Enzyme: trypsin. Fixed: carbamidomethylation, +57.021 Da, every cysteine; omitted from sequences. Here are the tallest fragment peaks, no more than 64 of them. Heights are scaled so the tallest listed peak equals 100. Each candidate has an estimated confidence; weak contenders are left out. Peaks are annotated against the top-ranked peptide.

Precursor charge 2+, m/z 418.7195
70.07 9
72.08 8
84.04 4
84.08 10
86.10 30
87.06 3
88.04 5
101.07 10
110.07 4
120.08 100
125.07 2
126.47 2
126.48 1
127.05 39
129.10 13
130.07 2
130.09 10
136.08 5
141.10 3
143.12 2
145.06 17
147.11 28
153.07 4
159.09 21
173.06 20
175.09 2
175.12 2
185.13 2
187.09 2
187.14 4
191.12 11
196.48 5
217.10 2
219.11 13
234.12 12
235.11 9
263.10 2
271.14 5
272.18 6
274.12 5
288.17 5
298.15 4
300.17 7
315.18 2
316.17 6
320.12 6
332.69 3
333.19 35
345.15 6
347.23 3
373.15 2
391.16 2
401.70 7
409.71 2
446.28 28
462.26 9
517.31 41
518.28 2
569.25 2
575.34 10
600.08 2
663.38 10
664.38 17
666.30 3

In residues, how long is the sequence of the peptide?
Residue count: 7.

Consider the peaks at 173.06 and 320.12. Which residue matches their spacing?
That is a gap of 147.06, so it matches phenylalanine (F) (residue mass 147.07).

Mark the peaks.
imm(K-NH3) 84.08 | imm(L/I) 86.10 | imm(D) 88.04 | imm(F) 120.08 | y1-H2O 129.10 | y1-NH3 130.09 | a2 145.06 | y1 147.11 | imm(W) 159.09 | b2 173.06 | AL internal 185.13 | FA-CO internal 191.12 | FA internal 219.11 | DF-CO internal 235.11 | DF internal 263.10 | LW-CO internal 272.18 | LW internal 300.17 | y2-H2O 315.18 | y2-NH3 316.17 | b3 320.12 | y5++ 332.69 | y2 333.19 | b4-H2O 373.15 | b4 391.16 | precursor-H2O++ 409.71 | y3 446.28 | y4 517.31 | FALW internal 518.28 | y5 664.38

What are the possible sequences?
GDFALWK - 0.98